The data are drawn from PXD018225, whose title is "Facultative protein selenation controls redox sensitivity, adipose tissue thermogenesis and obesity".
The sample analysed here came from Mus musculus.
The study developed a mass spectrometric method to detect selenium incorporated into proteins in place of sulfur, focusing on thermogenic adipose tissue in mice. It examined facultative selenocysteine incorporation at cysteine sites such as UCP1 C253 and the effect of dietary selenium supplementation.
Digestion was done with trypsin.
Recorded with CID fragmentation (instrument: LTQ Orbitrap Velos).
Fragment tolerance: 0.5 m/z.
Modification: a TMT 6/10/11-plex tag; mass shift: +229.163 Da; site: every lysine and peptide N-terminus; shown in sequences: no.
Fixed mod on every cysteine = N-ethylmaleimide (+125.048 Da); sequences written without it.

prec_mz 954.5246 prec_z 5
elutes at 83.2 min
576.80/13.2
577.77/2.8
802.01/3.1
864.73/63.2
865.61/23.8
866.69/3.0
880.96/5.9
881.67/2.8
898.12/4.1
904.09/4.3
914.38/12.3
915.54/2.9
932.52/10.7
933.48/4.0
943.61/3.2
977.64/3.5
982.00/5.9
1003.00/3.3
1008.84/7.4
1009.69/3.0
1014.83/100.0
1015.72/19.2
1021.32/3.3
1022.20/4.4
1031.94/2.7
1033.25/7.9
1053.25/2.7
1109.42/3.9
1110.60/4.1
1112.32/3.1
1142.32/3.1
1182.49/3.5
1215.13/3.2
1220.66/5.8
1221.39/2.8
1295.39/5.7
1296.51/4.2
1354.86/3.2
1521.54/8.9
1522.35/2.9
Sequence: TLPPAISAEPSITLSKGDSDNSSSQVPPMLQDTDKPK
Estimated confidence: low
Alternative assignments: none in contention
Neutral mass: 4767.587 Da
Assigned peaks: y11^2 (864.73) | y12^2 (914.38) | b26^2 (1521.54) | b16^2 (1033.25)